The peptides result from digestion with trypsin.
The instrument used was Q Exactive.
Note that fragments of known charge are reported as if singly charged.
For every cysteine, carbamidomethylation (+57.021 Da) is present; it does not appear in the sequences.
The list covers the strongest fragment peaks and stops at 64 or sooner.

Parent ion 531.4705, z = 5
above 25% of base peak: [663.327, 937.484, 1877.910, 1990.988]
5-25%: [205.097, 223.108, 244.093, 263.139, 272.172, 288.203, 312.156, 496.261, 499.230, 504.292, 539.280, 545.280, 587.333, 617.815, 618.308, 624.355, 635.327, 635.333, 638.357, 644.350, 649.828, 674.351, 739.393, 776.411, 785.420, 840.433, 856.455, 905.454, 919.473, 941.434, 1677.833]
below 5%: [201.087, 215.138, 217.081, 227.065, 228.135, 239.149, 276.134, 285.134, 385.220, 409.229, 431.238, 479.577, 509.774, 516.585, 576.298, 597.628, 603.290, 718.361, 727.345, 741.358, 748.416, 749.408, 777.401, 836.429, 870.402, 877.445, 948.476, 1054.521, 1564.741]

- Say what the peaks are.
  int. AE = 201.087, int. TD = 217.081, b2-NH3 = 239.149, y2 = 272.172, int. HF = 285.134, int. VDP = 312.156, b3 = 385.220, y3 = 409.229, y4 = 496.261, int. HFVD = 499.230, y10++ = 576.298, y5 = 624.355, a5 = 635.333, y11++ = 649.828, b5 = 663.327, y12++ = 718.361, y6 = 739.393, a6 = 748.416, b6 = 776.411, y7 = 840.433, y8-H2O = 919.473, y8 = 937.484, y13 = 1564.741, y14 = 1677.833, y16 = 1877.910, y17 = 1990.988

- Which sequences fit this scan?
  1. VREFMLAEIEHFVDPTDKSHPR: 0.98

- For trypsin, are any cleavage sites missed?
  2, located after R2 and K18.